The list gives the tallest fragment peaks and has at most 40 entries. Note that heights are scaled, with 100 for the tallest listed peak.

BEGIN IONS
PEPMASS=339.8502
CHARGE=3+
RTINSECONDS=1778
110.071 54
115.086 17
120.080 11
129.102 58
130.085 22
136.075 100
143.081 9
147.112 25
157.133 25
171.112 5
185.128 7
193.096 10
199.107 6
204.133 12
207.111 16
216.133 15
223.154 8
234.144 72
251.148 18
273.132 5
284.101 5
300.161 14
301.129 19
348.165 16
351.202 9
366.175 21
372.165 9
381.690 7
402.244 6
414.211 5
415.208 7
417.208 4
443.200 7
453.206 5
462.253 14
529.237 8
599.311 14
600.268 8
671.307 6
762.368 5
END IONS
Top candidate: LAAYHLDSK
ID confidence: secure, 99%
Formula: C46H72N12O14; Calculated mass: 1016.5291 Da; Precursor error: -0.3 ppm; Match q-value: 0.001; Measured neutral mass: 1016.529 Da; Order not shown by the fragments: L1-A2, L6-D7
Labelled peaks:
147.112  y1 +K
234.144  y2 +S
462.253  y4 +LD
599.311  y5 +H
300.161  y5(2+)
762.368  y6 +Y
381.690  y6(2+)
417.208  y7(2+) +A
185.128  b2 +LA
129.102  y1-H2O
130.085  y1-NH3
216.133  y2-H2O
157.133  a2
115.086  int(AA-CO)
143.081  int(AA)
223.154  int(HL-CO)
251.148  int(HL)
273.132  int(YH-CO)
301.129  int(YH)
366.175  int(HLD)
372.165  int(AYH)
414.211  int(YHL)
443.200  int(AAYH)
453.206  int(HLDS)
529.237  int(YHLD)
110.071  imm(H)
136.075  imm(Y)

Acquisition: Protein cleavage by trypsin. Instrument = Q Exactive; fragmentation = HCD.